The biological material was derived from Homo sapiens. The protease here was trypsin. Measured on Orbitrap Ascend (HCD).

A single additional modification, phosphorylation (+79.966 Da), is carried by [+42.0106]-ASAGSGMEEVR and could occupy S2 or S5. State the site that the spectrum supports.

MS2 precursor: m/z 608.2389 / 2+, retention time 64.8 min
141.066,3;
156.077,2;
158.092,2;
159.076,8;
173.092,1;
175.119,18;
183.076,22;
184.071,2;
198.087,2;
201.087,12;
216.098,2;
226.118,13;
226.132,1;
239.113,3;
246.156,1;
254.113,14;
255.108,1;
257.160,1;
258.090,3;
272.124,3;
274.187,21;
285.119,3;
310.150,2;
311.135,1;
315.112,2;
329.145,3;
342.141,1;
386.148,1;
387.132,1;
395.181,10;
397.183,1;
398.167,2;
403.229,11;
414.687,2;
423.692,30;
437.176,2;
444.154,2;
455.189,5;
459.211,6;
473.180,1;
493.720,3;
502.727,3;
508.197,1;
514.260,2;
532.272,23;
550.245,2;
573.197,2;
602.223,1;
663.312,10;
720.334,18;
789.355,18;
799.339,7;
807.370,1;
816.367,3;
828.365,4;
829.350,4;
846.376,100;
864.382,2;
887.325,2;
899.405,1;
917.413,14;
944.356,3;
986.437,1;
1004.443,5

The modification is placed on S5, which gives [+42.0106]-ASAGS[+79.9663]GMEEVR. It is S5, and not S2, that fits b2 at 201.087, b3 at 272.124 and b4 at 329.145.

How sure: 0.99
Identified fragments: 175.119: y1, 274.187: y2, 403.229: y3, 532.272: y4, 663.312: y5, 720.334: y6, 887.325: y7, 944.356: y8, 508.197: y9++, 201.087: b2, 272.124: b3, 329.145: b4, 158.092: y1-NH3, 257.160: y2-NH3, 514.260: y4-H2O, 789.355: y7-H3PO4, 395.181: y7-H3PO4++, 846.376: y8-H3PO4, 423.692: y8-H3PO4++, 917.413: y9-H3PO4, 459.211: y9-H3PO4++, 1004.443: y10-H3PO4, 502.727: y10-H3PO4++, 183.076: b2-H2O, 254.113: b3-H2O, 311.135: b4-H2O, 398.167: b5-H3PO4, 455.189: b6-H3PO4, 173.092: a2, 141.066: int(SA-H2O), 159.076: int(SA), 198.087: int(SAG-H2O), 216.098: int(SAG)